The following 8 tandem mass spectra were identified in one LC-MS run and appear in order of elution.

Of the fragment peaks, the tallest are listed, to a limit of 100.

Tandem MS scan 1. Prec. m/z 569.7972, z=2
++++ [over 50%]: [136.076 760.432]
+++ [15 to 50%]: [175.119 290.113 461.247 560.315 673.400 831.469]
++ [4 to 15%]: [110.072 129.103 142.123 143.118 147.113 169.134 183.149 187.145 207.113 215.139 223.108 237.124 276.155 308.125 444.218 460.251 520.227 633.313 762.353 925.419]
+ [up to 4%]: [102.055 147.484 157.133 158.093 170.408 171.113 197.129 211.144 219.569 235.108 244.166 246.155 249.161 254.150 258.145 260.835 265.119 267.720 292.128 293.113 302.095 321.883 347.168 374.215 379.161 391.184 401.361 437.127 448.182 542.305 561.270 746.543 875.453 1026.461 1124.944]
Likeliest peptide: GSYASLVGTQR
Assignment confidence: very high, 99%
Other contenders: nothing close
Mass error: +1.8 ppm; Matched intensity: 64%
Ions assigned: 175.119 [y1] | 461.247 [y4] | 560.315 [y5] | 673.400 [y6] | 760.432 [y7] | 831.469 [y8] | 308.125 [b3] | 379.161 [b4] | 158.093 [y1-NH3] | 444.218 [y4-NH3] | 542.305 [y5-H2O] | 290.113 [b3-H2O] | 448.182 [b5-H2O] | 561.270 [b6-H2O] | 207.113 [internal-YA-CO] | 235.108 [internal-YA] | 258.145 [internal-VGT] | 136.076 [imm. Y]

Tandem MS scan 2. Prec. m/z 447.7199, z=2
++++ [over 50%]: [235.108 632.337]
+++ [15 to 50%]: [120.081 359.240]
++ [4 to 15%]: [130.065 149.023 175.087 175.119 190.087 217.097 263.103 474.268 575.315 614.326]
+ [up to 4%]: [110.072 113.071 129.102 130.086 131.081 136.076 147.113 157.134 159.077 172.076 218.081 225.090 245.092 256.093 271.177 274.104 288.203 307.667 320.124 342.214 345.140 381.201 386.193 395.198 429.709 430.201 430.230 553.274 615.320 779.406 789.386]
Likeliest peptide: DFGTDALR
Assignment confidence: very high, 99%
Other contenders: nothing close
Mass error: +1.1 ppm; Matched intensity: 82%
Ions assigned: 175.119 [y1] | 288.203 [y2] | 359.240 [y3] | 474.268 [y4] | 575.315 [y5] | 632.337 [y6] | 779.406 [y7] | 263.103 [b2] | 320.124 [b3] | 271.177 [y2-NH3] | 342.214 [y3-NH3] | 614.326 [y6-H2O] | 307.667 [y6-H2O 2+] | 381.201 [y7-H2O 2+] | 245.092 [b2-H2O] | 235.108 [a2] | 131.081 [internal-GT-CO] | 159.077 [internal-GT] | 256.093 [internal-GTD-H2O] | 274.104 [internal-GTD] | 345.140 [internal-GTDA] | 120.081 [imm. F]

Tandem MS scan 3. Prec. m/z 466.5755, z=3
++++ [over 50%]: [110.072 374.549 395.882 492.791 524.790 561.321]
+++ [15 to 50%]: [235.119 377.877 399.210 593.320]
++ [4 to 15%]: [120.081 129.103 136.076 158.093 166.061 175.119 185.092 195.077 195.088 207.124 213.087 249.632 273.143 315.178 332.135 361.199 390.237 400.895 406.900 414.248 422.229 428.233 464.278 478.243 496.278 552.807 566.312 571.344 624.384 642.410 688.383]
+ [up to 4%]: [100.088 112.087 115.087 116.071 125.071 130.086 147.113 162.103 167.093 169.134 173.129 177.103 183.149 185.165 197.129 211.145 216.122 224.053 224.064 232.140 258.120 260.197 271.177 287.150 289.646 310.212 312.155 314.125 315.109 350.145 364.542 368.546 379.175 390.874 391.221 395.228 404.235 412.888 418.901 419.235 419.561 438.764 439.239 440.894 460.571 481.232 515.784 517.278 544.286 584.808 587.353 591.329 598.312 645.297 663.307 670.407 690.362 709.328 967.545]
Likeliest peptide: DPHGFRPLVM[Oxidation]GR
Assignment confidence: very high, 99%
Other contenders: nothing close
Mass error: +0.9 ppm; Matched intensity: 56%
Ions assigned: 175.119 [y1] | 232.140 [y2] | 379.175 [y3] | 478.243 [y4] | 591.329 [y5] | 688.383 [y6] | 496.278 [y8 2+] | 524.790 [y9 2+] | 593.320 [y10 2+] | 395.882 [y10 3+] | 428.233 [y11 3+] | 213.087 [b2] | 350.145 [b3] | 158.093 [y1-NH3] | 315.178 [y3-CH4SO] | 414.248 [y4-CH4SO] | 624.384 [y6-CH4SO] | 464.278 [y8-CH4SO 2+] | 492.791 [y9-CH4SO 2+] | 561.321 [y10-CH4SO 2+] | 584.808 [y10-NH3 2+] | 195.077 [b2-H2O] | 332.135 [b3-H2O] | 185.092 [a2] | 460.571 [prec-H2O 3+] | 310.212 [internal-PLV] | 361.199 [internal-GFR] | 110.072 [imm. H] | 112.087 [imm. R-NH3] | 120.081 [imm. F]

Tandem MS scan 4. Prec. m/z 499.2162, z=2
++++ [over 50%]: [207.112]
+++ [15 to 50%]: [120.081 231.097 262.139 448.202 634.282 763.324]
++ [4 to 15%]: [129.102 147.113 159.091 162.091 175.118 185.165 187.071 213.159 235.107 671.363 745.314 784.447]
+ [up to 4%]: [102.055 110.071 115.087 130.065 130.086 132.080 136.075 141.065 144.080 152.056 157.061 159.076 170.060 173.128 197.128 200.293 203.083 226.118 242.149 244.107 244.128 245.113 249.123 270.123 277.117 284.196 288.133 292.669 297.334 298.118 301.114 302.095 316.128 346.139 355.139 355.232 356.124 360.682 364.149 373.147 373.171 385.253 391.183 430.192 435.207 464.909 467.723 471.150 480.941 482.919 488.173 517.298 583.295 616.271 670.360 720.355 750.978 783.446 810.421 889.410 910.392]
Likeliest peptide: SFEWGEDK
Assignment confidence: very high, 99%
Other contenders: nothing close
Mass error: -1.0 ppm; Matched intensity: 69%
Ions assigned: 147.113 [y1] | 262.139 [y2] | 391.183 [y3] | 448.202 [y4] | 634.282 [y5] | 763.324 [y6] | 910.392 [y7] | 235.107 [b2] | 364.149 [b3] | 129.102 [y1-H2O] | 130.086 [y1-NH3] | 244.128 [y2-H2O] | 245.113 [y2-NH3] | 373.171 [y3-H2O] | 430.192 [y4-H2O] | 616.271 [y5-H2O] | 745.314 [y6-H2O] | 346.139 [b3-H2O] | 207.112 [a2] | 159.076 [internal-GE-CO] | 187.071 [internal-GE] | 244.107 [internal-WG] | 249.123 [internal-FE-CO] | 277.117 [internal-FE] | 288.133 [internal-EW-CO] | 298.118 [internal-EW-H2O] | 302.095 [internal-GED] | 316.128 [internal-EW] | 355.139 [internal-EWG-H2O] | 373.147 [internal-EWG] | 488.173 [internal-WGED] | 102.055 [imm. E] | 120.081 [imm. F] | 159.091 [imm. W]

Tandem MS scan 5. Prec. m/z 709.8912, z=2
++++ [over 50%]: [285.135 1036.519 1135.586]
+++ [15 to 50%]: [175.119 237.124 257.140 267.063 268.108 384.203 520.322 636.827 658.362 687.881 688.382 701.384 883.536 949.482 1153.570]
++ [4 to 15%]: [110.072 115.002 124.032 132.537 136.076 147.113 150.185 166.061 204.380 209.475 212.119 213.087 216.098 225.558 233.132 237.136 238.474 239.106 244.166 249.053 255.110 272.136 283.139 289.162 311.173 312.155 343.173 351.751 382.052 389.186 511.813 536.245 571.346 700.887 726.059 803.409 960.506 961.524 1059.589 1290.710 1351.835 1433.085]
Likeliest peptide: TYDRPTIIVANR
Assignment confidence: very high, 99%
Other contenders: nothing close
Mass error: +0.1 ppm; Matched intensity: 25%
Ions assigned: 175.119 [y1] | 289.162 [y2] | 883.536 [y8] | 520.322 [y9 2+] | 536.245 [b4] | 960.506 [b8] | 1059.589 [b9] | 272.136 [y2-NH3] | 343.173 [y3-NH3] | 511.813 [y9-NH3 2+] | 237.124 [a2] | 700.887 [prec-H2O 2+] | 701.384 [prec-NH3 2+] | 136.076 [imm. Y]
Likely co-fragmented peptide: FHVSYQGQALNR (2+), giving 285.135 [b2] | 384.203 [b3] | 658.362 [y6] | 949.482 [y8] | 1036.519 [y9] | 1135.586 [y10]

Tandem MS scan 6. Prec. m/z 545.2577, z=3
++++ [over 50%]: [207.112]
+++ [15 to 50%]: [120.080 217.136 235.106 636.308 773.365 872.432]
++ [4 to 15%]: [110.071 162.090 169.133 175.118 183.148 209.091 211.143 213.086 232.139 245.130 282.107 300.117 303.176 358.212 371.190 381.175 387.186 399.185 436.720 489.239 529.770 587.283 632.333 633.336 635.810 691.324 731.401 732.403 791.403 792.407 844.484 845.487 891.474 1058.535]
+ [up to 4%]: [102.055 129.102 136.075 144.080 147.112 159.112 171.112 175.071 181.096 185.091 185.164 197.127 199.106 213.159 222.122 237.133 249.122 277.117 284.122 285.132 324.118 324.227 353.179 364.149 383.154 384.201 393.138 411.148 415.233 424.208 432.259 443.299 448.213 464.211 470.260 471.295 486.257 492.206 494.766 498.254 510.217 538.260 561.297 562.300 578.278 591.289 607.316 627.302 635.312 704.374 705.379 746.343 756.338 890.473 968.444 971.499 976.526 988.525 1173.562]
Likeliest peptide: SFEPDSVVHFGEQR
Assignment confidence: very high, 99%
Other contenders: nothing close
Mass error: -1.2 ppm; Matched intensity: 60%
Ions assigned: 175.118 [y1] | 303.176 [y2] | 489.239 [y4] | 636.308 [y5] | 773.365 [y6] | 387.186 [y6 2+] | 872.432 [y7] | 436.720 [y7 2+] | 971.499 [y8] | 486.257 [y8 2+] | 1058.535 [y9] | 529.770 [y9 2+] | 1173.562 [y10] | 587.283 [y10 2+] | 635.810 [y11 2+] | 424.208 [y11 3+] | 235.106 [b2] | 364.149 [b3] | 756.338 [y6-NH3] | 578.278 [y10-H2O 2+] | 691.324 [y12-H2O 2+] | 207.112 [a2] | 185.091 [internal-PD-CO] | 213.086 [internal-PD] | 237.133 [internal-VH] | 249.122 [internal-FE-CO] | 277.117 [internal-FE] | 282.107 [internal-PDS-H2O] | 285.132 [internal-HF] | 300.117 [internal-PDS] | 384.201 [internal-VHF] | 399.185 [internal-PDSV] | 498.254 [internal-PDSVV] | 635.312 [internal-PDSVVH] | 102.055 [imm. E] | 110.071 [imm. H] | 120.080 [imm. F]
Likely co-fragmented peptide: IMIVAITDGR (2+), giving 232.139 [y2] | 245.130 [b2] | 358.212 [b3] | 448.213 [y4] | 561.297 [y5] | 632.333 [y6] | 731.401 [y7] | 844.484 [y8]

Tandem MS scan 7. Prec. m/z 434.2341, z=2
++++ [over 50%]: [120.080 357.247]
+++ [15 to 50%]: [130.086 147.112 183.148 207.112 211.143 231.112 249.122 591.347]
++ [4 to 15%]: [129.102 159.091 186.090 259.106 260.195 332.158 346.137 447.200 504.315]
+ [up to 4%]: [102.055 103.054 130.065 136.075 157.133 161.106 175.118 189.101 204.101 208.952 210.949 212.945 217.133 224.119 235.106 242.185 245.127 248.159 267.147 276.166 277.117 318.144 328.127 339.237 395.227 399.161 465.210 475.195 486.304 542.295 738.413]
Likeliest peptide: EFSFPIK
Assignment confidence: very high, 99%
Other contenders: nothing close
Mass error: -0.2 ppm; Matched intensity: 79%
Ions assigned: 147.112 [y1] | 260.195 [y2] | 357.247 [y3] | 504.315 [y4] | 591.347 [y5] | 738.413 [y6] | 277.117 [b2] | 129.102 [y1-H2O] | 130.086 [y1-NH3] | 242.185 [y2-H2O] | 339.237 [y3-H2O] | 486.304 [y4-H2O] | 259.106 [b2-H2O] | 346.137 [b3-H2O] | 102.055 [a1] | 249.122 [a2] | 183.148 [internal-PI-CO] | 207.112 [internal-FS-CO] | 211.143 [internal-PI] | 217.133 [internal-FP-CO] | 235.106 [internal-FS] | 245.127 [internal-FP] | 332.158 [internal-SFP] | 120.080 [imm. F]

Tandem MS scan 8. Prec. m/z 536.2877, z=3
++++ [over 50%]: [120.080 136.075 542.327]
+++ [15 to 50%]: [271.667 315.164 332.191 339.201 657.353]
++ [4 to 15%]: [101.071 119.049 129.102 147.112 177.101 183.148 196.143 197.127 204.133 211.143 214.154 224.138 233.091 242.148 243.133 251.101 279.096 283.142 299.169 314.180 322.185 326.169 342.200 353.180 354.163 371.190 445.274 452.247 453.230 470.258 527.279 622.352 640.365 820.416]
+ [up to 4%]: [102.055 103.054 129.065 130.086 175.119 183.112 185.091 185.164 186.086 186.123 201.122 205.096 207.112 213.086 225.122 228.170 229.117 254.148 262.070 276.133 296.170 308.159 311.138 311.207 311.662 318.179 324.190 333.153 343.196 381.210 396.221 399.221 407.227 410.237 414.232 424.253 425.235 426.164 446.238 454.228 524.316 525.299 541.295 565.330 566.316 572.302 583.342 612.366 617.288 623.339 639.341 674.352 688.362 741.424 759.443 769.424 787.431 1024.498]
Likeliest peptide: QIEVLGFYDPLQGK
Assignment confidence: very high, 99%
Other contenders: nothing close
Mass error: +0.6 ppm; Matched intensity: 87%
Ions assigned: 147.112 [y1] | 204.133 [y2] | 332.191 [y3] | 445.274 [y4] | 542.327 [y5] | 271.667 [y5 2+] | 657.353 [y6] | 820.416 [y7] | 1024.498 [y9] | 242.148 [b2] | 371.190 [b3] | 470.258 [b4] | 583.342 [b5] | 640.365 [b6] | 787.431 [b7] | 129.102 [y1-H2O] | 130.086 [y1-NH3] | 186.123 [y2-H2O] | 314.180 [y3-H2O] | 315.164 [y3-NH3] | 525.299 [y5-NH3] | 639.341 [y6-H2O] | 674.352 [y12-H2O 2+] | 224.138 [b2-H2O] | 225.122 [b2-NH3] | 353.180 [b3-H2O] | 354.163 [b3-NH3] | 452.247 [b4-H2O] | 453.230 [b4-NH3] | 565.330 [b5-H2O] | 566.316 [b5-NH3] | 622.352 [b6-H2O] | 623.339 [b6-NH3] | 769.424 [b7-H2O] | 101.071 [a1] | 214.154 [a2] | 343.196 [a3] | 612.366 [a6] | 177.101 [internal-GF-CO] | 183.148 [internal-PL-CO] | 185.091 [internal-DP-CO] | 186.086 [internal-QG] | 201.122 [internal-EV-CO] | 205.096 [internal-GF] | 211.143 [internal-PL] | 213.086 [internal-DP] | 229.117 [internal-EV] | 243.133 [internal-IE] | 251.101 [internal-YD-CO] | 279.096 [internal-YD] | 283.142 [internal-FY-CO] | 299.169 [internal-LQG] | 311.138 [internal-FY] | 318.179 [internal-LGF] | 324.190 [internal-IEV-H2O] | 326.169 [internal-DPL] | 339.201 [internal-PLQ] | 342.200 [internal-IEV] | 396.221 [internal-PLQG] | 399.221 [internal-EVLG] | 426.164 [internal-FYD] | 454.228 [internal-DPLQ] | 102.055 [imm. E] | 120.080 [imm. F] | 136.075 [imm. Y]

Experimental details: Recorded for this sample: organism: Arabidopsis thaliana; strain: Col-0; material: purified chloroplasts from rosette leaves; time: about 9 weeks after sowing; medium: potting mix, short day (10 h light); extract: PreOmics iST lysis, S-trap tryptic digest. The proteins underwent trypsin digestion. Fragment spectra were generated by HCD and measured on Q Exactive HF.